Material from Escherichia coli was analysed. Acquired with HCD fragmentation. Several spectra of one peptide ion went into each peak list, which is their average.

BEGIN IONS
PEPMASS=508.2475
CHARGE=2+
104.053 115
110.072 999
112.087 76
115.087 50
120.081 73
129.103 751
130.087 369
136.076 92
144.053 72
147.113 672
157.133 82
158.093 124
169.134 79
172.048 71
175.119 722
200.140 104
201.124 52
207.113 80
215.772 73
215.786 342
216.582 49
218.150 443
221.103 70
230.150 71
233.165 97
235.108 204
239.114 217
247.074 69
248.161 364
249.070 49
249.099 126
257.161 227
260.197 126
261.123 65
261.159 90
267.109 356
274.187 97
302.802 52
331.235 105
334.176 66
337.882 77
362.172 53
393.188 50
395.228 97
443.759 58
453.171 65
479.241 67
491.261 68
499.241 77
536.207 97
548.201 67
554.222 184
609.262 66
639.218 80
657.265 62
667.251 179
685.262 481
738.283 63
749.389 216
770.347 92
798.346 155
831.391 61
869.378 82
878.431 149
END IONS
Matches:
  HEGETMIAK	0.99
Modifications: none
Explained intensity: 58%
Bond coverage: 7 of 8
Stretches of unproven order: G3-E4
Fragment matches:
147.113	y1
218.150	y2
331.235	y3
749.389	y7
878.431	y8
267.109	b2
453.171	b4
554.222	b5
685.262	b6
798.346	b7
869.378	b8
129.103	y1-18
130.087	y1-17
200.140	y2-18
201.124	y2-17
249.099	b2-18
536.207	b5-18
667.251	b6-18
239.114	a2
657.265	a6
770.347	a7
499.241	p-18^2
104.053	imm M
110.072	imm H